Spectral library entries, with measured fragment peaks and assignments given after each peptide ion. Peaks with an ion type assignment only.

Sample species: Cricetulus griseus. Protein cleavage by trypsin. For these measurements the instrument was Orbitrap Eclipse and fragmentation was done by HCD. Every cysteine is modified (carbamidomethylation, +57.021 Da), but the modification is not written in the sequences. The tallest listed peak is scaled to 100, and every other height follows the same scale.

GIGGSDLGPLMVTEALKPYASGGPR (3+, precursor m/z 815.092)
1) 922.49=100 [y18++]
2) 804.40=54 [y8+]
3) 893.98=48 [y17++]
4) 1137.58=35 [y23++ 13C]
5) 979.54=33 [y19++ 13C]
6) 932.50=25 [y9+]
7) 979.03=23 [y19++]
8) 1137.08=22 [y23++]
9) 915.47=20 [y9-NH3+]
10) 1346.70=20 [y13+]
11) 1116.63=17 [y11+]
12) 809.43=16 [precursor-NH3+++]
13) 317.11=15 [int GGSD]
14) 285.16=13 [b4+]
15) 1445.78=12 [y14+]
16) 1036.56=12 [y20++]
17) 171.11=12 [b2+]
18) 788.91=11 [y15++]
19) 1045.58=10 [y10+]
20) 487.22=10 [b6+]
21) 469.21=10 [b6-H2O+]
22) 228.13=9 [b3+]
Confidence: near certain, 99%

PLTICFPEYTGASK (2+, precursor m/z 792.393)
1) 852.41=100 [y8+]
2) 183.15=77 [a2+]
3) 1159.50=76 [y10+]
4) 312.19=66 [b3+]
5) 211.14=59 [b2+]
6) 1373.64=44 [y12+]
7) 999.47=44 [y9+]
8) 294.18=35 [b3-H2O+]
9) 1272.58=27 [y11+]
10) 187.14=21 [int LT-CO]
11) 463.25=19 [y5+]
12) 783.89=18 [precursor-H2O++ 13C]
13) 215.14=18 [int LT]
14) 626.32=17 [y6+]
15) 407.27=15 [b4-H2O+]
16) 234.14=13 [y2+]
17) 362.20=12 [y4+]
18) 783.39=11 [precursor-H2O++]
19) 1486.73=11 [y13+]
Confidence: near certain, 99%

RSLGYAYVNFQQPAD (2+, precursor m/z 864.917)
1) 302.13=100 [y3+]
2) 1427.70=98 [b12+]
3) 1399.71=47 [a12+]
4) 169.10=34 [int PA]
5) 1299.64=34 [b11+]
6) 910.47=27 [b8+]
7) 811.41=23 [b7+]
8) 1171.58=18 [b10+]
9) 648.34=14 [b6+]
10) 512.77=13 [b9++]
11) 205.08=13 [y2+]
12) 412.18=13 [y4-H2O+]
13) 882.48=10 [a8+]
14) 714.35=9 [b12++]
15) 1143.59=9 [a10+]
Confidence: near certain, 99%

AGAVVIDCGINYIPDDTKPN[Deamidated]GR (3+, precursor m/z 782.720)
1) 1000.47=100 [y9+]
2) 299.17=32 [b4+]
3) 444.22=25 [y4+]
4) 200.10=25 [b3+]
5) 271.18=25 [a4+]
6) 232.14=23 [y2+]
7) 974.95=20 [y17++]
8) 918.41=19 [y16++]
9) 500.74=18 [y9++]
10) 398.24=16 [b5+]
11) 1024.49=13 [y18++]
12) 1390.65=13 [y12+]
13) 673.37=13 [y6+]
14) 1113.55=12 [y10+]
15) 788.38=10 [y7+]
16) 860.90=10 [y15++]
17) 370.24=9 [a5+]
18) 966.44=7 [y17-NH3++]
Confidence: near certain, 98%